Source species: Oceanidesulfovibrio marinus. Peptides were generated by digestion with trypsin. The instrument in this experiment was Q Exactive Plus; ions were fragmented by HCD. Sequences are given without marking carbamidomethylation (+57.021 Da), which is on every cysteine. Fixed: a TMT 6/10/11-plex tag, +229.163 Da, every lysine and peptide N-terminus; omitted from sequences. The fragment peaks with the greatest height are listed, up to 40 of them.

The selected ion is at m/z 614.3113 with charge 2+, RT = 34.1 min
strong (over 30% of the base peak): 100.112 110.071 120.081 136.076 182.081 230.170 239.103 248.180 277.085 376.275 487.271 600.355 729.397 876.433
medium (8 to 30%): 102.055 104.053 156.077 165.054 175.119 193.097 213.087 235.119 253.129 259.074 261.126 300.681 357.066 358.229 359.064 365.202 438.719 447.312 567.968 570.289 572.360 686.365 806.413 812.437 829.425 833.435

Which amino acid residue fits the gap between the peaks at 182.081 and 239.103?
Spacing 57.022 -> glycine (G), residue mass 57.021.

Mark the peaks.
{"182.081": "y1", "239.103": "y2", "487.271": "b2", "600.355": "b3", "729.397": "b4", "876.433": "b5", "812.437": "b5-CH4SO", "572.360": "a3", "102.055": "imm. E", "104.053": "imm. M", "136.076": "imm. Y", "230.170": "whole tag"}

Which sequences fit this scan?
1) EQIEM[Oxidation]LGY [0.98]

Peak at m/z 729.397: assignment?
m/z 729.397 = b4; the first 4 residues (EQIE), charge 1+.

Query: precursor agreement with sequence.
Theory gives m/z 614.3101; the error is then +2.0 ppm.

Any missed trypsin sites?
No missed sites.

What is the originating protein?
L-lactate dehydrogenase (ldh, A0ABX6NJK7), residues 310 to 317.